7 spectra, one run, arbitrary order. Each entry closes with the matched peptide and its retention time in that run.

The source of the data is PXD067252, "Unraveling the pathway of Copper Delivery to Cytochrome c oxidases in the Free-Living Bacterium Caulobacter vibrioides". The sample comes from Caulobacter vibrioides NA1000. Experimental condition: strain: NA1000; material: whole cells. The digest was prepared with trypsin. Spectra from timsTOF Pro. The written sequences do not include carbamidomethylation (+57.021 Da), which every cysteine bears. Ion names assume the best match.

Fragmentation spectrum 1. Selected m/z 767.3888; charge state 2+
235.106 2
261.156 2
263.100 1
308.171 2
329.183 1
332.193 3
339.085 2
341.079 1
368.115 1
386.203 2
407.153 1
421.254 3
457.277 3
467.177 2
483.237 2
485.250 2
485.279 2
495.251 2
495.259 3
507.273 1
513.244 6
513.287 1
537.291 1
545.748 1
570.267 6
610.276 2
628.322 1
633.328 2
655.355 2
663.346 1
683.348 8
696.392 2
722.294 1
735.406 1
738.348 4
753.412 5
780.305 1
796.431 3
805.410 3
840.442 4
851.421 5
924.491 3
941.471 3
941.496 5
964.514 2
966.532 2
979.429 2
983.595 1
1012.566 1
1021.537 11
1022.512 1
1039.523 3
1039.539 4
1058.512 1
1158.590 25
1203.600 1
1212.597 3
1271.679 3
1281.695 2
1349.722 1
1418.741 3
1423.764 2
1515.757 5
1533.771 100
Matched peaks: a2+ at 235.106, y3+ at 261.156, b2+ at 263.100, int LHG at 308.171, y4+ at 332.193, int QDY at 407.153, int LHGL at 421.254, a4+ at 485.250, y5+ at 495.259, b4+ at 513.244, b5+ at 570.267, y6+ at 610.276, a6+ at 655.355, b6+ at 683.348, y7+ at 738.348, b7+ at 796.431, y8+ at 851.421, b8+ at 924.491, y9+ at 964.514, y10+ at 1021.537, b9-NH3+ at 1022.512, b9+ at 1039.523, y11+ at 1158.590, y12+ at 1271.679, y13+ at 1418.741, precursor+ at 1533.771
Putative peptide: DFLHGLIQDYAGGK
Posterior probability: 99%
Next best: none
RT (min): 41.9

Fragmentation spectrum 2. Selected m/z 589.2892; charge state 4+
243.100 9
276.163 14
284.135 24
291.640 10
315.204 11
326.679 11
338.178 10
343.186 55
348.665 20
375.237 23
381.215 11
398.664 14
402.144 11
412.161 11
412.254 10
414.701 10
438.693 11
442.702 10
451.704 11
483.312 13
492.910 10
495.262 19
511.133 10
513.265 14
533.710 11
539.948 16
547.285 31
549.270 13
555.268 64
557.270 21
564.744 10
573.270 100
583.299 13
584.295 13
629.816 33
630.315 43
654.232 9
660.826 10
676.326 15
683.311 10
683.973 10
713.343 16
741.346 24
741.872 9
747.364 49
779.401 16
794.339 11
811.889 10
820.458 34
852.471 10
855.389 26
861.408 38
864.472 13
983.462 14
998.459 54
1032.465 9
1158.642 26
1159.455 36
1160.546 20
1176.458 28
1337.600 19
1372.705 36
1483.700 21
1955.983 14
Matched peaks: y2+ at 276.163, b2+ at 343.186, y3+ at 375.237, int GQLL at 412.254, y5+ at 547.285, b4+ at 555.268, y10++ at 573.270, y11++ at 629.816, y11++ isotope at 630.315, y6+ at 676.326, b5+ at 741.346, y13-NH3++ at 741.872, y7+ at 747.364, b7+ at 855.389, y8+ at 861.408, b8+ at 983.462, y9+ at 998.459
Putative peptide: WRPDWGGQLLFHNAEGDVTR
Posterior probability: 99%
Next best: none
RT (min): 39.1

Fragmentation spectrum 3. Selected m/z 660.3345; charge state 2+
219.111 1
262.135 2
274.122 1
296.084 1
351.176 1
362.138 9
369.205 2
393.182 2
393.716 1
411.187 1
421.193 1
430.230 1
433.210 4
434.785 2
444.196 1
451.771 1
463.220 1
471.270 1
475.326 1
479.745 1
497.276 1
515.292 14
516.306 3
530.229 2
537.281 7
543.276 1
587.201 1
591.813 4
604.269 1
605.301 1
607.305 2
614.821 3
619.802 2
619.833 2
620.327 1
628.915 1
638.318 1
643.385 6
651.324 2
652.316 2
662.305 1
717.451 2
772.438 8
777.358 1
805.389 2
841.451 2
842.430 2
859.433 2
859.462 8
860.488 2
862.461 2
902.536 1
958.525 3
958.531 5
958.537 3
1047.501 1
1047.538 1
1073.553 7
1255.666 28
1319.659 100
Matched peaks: b3+ at 362.138, y8++ at 430.230, y5-H2O+ at 497.276, y5+ at 515.292, b5-H2O+ at 530.229, y10++ at 537.281, y6+ at 643.385, precursor-H2O++ at 651.324, y7+ at 772.438, y8-H2O+ at 841.451, y8-NH3+ at 842.430, y8+ at 859.462, y9+ at 958.531, y10+ at 1073.553, precursor+ at 1319.659
Putative peptide: M(ox)VDVSEKPATAR
Posterior probability: 99%
Next best: none
RT (min): 16.0

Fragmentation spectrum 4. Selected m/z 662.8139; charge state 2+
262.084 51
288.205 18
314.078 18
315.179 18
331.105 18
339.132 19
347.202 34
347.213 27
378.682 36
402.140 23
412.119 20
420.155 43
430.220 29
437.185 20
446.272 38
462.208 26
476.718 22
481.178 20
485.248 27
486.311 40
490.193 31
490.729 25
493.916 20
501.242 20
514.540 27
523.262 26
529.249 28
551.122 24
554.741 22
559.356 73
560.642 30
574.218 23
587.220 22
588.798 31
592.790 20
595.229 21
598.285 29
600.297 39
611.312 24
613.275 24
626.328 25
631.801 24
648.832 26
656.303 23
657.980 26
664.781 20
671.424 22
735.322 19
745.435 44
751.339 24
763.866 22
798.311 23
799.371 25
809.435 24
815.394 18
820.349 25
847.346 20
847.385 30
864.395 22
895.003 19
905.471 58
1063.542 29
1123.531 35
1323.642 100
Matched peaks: b2+ at 262.084, b3-H2O+ at 331.105, y3+ at 347.202, b4-H2O+ at 402.140, b4+ at 420.155, y4+ at 446.272, y9-H2O++ at 523.262, y5+ at 559.356, y6+ at 745.435, y7+ at 905.471, y9+ at 1063.542
Putative peptide: M(ox)NSACWLVTAR
Posterior probability: 99%
Next best: none
RT (min): 33.2

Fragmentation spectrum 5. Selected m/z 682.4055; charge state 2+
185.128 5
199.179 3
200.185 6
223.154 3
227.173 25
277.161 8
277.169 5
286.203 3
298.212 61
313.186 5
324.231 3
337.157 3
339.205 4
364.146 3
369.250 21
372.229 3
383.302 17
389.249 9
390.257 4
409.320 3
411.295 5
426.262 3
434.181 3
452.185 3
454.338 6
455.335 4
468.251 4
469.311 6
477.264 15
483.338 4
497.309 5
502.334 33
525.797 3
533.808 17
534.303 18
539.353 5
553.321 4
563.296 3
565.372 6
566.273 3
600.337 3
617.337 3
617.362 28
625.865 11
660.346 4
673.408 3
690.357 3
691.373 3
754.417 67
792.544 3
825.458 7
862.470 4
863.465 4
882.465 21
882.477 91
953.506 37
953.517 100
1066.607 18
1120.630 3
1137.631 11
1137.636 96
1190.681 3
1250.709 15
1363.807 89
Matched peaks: int LA at 185.128, a2+ at 199.179, b2+ at 227.173, b3+ at 298.212, int ALAG at 313.186, int LALA at 369.250, y3-NH3+ at 372.229, a4+ at 383.302, y3+ at 389.249, b4+ at 411.295, y9-H2O++ at 468.251, y9++ at 477.264, y4+ at 502.334, y10++ at 533.808, b6+ at 539.353, y5-NH3+ at 600.337, y5+ at 617.362, y12++ at 625.865, precursor-H2O++ at 673.408, y6+ at 754.417, y7+ at 825.458, b9+ at 862.470, y8+ at 882.477, y9+ at 953.517, y10+ at 1066.607, y11+ at 1137.636, y12+ at 1250.709, precursor+ at 1363.807
Putative peptide: LLALAGAHDLLTR
Posterior probability: 99%
Next best: none
RT (min): 37.5

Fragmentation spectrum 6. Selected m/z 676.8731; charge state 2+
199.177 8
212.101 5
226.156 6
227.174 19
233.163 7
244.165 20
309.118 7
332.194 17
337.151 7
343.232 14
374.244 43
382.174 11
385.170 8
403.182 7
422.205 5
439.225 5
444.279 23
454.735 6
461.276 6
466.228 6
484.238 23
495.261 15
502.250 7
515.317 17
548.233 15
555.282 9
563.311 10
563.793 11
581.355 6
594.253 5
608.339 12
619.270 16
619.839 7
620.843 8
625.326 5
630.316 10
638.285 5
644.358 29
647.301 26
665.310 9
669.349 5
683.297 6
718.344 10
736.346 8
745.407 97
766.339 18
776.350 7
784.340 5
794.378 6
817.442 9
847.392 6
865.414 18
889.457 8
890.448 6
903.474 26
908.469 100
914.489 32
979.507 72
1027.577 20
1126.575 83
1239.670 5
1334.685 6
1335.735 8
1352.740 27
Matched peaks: a2+ at 199.177, y2-H2O+ at 226.156, b2+ at 227.174, y2+ at 244.165, int LFA at 332.194, y3+ at 343.232, b3+ at 374.244, int FAY at 382.174, int TEAT at 403.182, y4+ at 444.279, y8++ at 454.735, int LFAY at 495.261, y5+ at 515.317, y10-NH3++ at 555.282, y10++ at 563.793, b5+ at 608.339, y6+ at 644.358, y7+ at 745.407, y8-H2O+ at 890.448, y8+ at 908.469, y9+ at 979.507, y10+ at 1126.575, y11+ at 1239.670, precursor+ at 1352.740
Putative peptide: LLFAYTEATVPK
Posterior probability: 99%
Next best: none
RT (min): 38.4

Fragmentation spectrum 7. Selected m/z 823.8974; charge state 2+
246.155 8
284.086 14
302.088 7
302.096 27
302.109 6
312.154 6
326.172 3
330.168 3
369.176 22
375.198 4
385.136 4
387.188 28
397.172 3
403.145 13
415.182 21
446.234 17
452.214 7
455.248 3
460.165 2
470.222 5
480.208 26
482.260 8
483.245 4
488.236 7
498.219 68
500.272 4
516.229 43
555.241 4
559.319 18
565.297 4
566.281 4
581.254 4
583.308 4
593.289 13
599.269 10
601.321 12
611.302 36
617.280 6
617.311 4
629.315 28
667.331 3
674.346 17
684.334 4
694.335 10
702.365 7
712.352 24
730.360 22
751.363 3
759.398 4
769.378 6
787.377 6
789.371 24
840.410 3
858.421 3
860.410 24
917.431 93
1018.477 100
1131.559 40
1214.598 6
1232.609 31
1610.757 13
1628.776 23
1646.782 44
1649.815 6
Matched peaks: y2+ at 246.155, b3-H2O+ at 284.086, b3+ at 302.096, y3+ at 375.198, a4+ at 387.188, b4-H2O+ at 397.172, b4+ at 415.182, y4+ at 446.234, a5+ at 488.236, b5-H2O+ at 498.219, b5+ at 516.229, y5+ at 559.319, y11++ at 566.281, a6+ at 601.321, b6-H2O+ at 611.302, b6+ at 629.315, y6+ at 674.346, a7+ at 702.365, b7-H2O+ at 712.352, b7+ at 730.360, b8-H2O+ at 769.378, b8+ at 787.377, y7+ at 789.371, b9-H2O+ at 840.410, b9+ at 858.421, y8+ at 860.410, y9+ at 917.431, y10+ at 1018.477, y11+ at 1131.559, y12-H2O+ at 1214.598, y12+ at 1232.609, precursor+ at 1646.782
Putative peptide: EGDITLTGADDIAEAR
Posterior probability: 99%
Next best: none
RT (min): 34.5